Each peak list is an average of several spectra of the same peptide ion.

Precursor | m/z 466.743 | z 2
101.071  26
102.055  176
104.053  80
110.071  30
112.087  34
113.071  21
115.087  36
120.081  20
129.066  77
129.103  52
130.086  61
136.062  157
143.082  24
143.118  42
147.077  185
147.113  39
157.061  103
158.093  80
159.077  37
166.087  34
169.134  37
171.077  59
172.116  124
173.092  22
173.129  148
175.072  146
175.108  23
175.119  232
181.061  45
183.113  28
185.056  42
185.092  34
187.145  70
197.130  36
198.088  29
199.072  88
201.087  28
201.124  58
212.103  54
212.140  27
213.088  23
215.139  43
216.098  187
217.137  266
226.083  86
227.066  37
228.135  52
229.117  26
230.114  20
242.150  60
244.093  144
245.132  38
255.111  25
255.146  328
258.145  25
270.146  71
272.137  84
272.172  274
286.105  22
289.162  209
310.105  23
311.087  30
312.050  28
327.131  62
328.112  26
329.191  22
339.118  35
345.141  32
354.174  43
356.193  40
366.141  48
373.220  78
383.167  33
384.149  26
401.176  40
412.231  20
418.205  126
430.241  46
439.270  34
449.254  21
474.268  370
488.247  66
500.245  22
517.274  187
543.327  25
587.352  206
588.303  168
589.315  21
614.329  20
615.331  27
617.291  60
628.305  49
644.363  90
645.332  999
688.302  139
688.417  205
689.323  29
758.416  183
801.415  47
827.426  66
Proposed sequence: SSLGAVQ(deam)NR - 98%
Calculated mass: 931.4723 Da | Share of listed intensity explained: 34% | Cleavages seen: 6 of 8 | Organism: Escherichia coli
Peaks accounted for: 112.087 -> imm(R-NH3), 147.077 -> a2, 157.061 -> b2-H2O, 158.093 -> y1-NH3, 175.072 -> b2, 175.119 -> y1, 228.135 -> int(GAV), 242.150 -> int(LGA), 258.145 -> int(SLG), 270.146 -> b3-H2O, 272.137 -> y2-NH3, 289.162 -> y2, 401.176 -> y3-NH3, 418.205 -> y3, 500.245 -> y4-NH3, 517.274 -> y4, 628.305 -> y6-NH3, 645.332 -> y6, 758.416 -> y7

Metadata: The analysed material came from Escherichia coli. Tandem mass spectra were obtained by HCD.